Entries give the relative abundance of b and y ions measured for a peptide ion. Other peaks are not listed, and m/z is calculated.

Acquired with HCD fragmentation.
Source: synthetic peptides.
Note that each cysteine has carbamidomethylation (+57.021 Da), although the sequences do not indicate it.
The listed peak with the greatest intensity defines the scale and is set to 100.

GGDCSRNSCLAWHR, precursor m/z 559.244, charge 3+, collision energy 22
[175.119, 26] [y1]
[230.077, 10] [b3]
[249.632, 13] [y3++]
[285.151, 29] [y4++]
[312.178, 27] [y2]
[341.693, 14] [y5++]
[417.662, 12] [b8++]
[421.708, 7] [y6++]
[465.224, 15] [y7++]
[497.677, 42] [b9++]
[498.257, 82] [y3]
[554.219, 61] [b10++]
[569.294, 100] [y4]
[589.737, 33] [b11++]
[600.296, 10] [y9++]
[643.812, 48] [y10++]
[682.378, 62] [y5]
[723.828, 65] [y11++]
[747.284, 10] [b7]
[751.307, 28] [b13++]
[781.341, 24] [y12++]
[842.409, 8] [y6]
[994.347, 30] [b9]

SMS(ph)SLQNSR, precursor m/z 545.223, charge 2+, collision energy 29
[175.119, 10] [y1]
[219.080, 26] [b2]
[262.151, 12] [y2]
[309.172, 6] [y5++]
[376.194, 37] [y3]
[386.078, 6] [b3]
[501.707, 3] [y8++]
[504.252, 100] [y4]
[617.337, 40] [y5]
[704.369, 46] [y6]
[871.367, 58] [y7]

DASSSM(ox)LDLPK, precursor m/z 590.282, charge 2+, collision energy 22
[147.113, 5] [y1]
[187.071, 53] [b2]
[244.166, 84] [y2]
[274.103, 29] [b3]
[357.250, 21] [y3]
[361.135, 6] [b4]
[410.218, 9] [y7++]
[448.167, 3] [b5]
[453.734, 9] [y8++]
[472.277, 14] [y4]
[497.250, 100] [y9++]
[532.768, 5] [y10++]
[585.361, 14] [y5]
[595.203, 4] [b6]
[708.287, 5] [b7]
[732.396, 15] [y6]
[819.428, 45] [y7]
[823.314, 15] [b8]
[906.460, 57] [y8]
[936.398, 32] [b9]
[993.492, 65] [y9]

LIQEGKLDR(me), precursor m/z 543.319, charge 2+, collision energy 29
[189.135, 23] [y1]
[227.175, 27] [b2]
[301.685, 2] [y5++]
[304.162, 5] [y2]
[355.234, 15] [b3]
[366.206, 1] [y6++]
[417.246, 13] [y3]
[430.235, 65] [y7++]
[484.277, 3] [b4]
[486.777, 53] [y8++]
[545.341, 7] [y4]
[602.362, 49] [y5]
[731.405, 57] [y6]
[782.477, 1] [b7]
[859.463, 100] [y7]
[897.504, 7] [b8]
[972.547, 5] [y8]

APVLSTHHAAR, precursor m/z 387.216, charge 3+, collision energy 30
[169.097, 24] [b2]
[175.119, 17] [y1]
[227.630, 29] [y4++]
[246.156, 9] [y2]
[268.166, 2] [b3]
[296.159, 33] [y5++]
[317.193, 33] [y3]
[346.683, 16] [y6++]
[390.199, 60] [y7++]
[446.741, 100] [y8++]
[454.252, 63] [y4]
[496.275, 46] [y9++]
[544.802, 6] [y10++]
[591.311, 22] [y5]
[692.359, 13] [y6]
[779.391, 43] [y7]
[892.475, 14] [y8]

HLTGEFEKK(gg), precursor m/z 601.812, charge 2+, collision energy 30
[251.150, 100] [b2]
[261.156, 27] [y1]
[352.198, 8] [b3]
[389.251, 25] [y2]
[518.293, 6] [y3]
[538.262, 7] [b5]
[665.362, 8] [y4]
[685.330, 4] [b6]
[794.404, 3] [y5]
[814.373, 10] [b7]
[851.426, 18] [y6]
[942.468, 13] [b8]
[952.473, 84] [y7]
[1065.557, 22] [y8]